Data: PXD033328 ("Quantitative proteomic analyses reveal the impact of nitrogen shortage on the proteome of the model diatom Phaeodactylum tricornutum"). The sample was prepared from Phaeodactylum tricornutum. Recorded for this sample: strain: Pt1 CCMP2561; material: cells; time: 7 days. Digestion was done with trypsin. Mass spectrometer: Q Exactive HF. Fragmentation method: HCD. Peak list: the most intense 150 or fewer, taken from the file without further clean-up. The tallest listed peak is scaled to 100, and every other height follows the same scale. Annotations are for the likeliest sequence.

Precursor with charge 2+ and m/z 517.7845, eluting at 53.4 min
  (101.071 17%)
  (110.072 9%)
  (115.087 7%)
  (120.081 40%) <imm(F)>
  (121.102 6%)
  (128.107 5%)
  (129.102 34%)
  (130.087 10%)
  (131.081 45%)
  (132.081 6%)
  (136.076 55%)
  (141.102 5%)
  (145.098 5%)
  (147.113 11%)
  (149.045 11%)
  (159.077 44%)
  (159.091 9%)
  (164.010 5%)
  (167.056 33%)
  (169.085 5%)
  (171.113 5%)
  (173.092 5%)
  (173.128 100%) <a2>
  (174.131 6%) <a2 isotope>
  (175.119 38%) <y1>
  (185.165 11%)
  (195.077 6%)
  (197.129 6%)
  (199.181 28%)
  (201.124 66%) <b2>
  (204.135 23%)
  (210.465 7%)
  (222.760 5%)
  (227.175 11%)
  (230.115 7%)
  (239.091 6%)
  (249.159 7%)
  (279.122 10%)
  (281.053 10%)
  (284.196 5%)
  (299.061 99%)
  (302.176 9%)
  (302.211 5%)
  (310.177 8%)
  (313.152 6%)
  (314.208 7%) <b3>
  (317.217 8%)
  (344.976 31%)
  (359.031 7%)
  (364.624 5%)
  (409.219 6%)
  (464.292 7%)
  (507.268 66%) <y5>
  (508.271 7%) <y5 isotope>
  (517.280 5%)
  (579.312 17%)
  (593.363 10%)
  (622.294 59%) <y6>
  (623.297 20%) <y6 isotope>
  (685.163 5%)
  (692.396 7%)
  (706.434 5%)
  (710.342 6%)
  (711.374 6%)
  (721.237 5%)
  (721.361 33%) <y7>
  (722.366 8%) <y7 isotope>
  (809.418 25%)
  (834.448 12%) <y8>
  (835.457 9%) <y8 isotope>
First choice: SLLVDGGFAR
Assignment confidence: 99%
Calculated mass: 1033.5556 Da; Error: -1.2 ppm; Intensity explained: 39%; Bond coverage: 5 of 9; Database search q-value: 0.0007; From protein: Methyltransferase type 11 domain-containing protein (PTTT1_LOCUS7345, A0A8J9SPL4); Position in protein: 381-390; Organism: Phaeodactylum tricornutum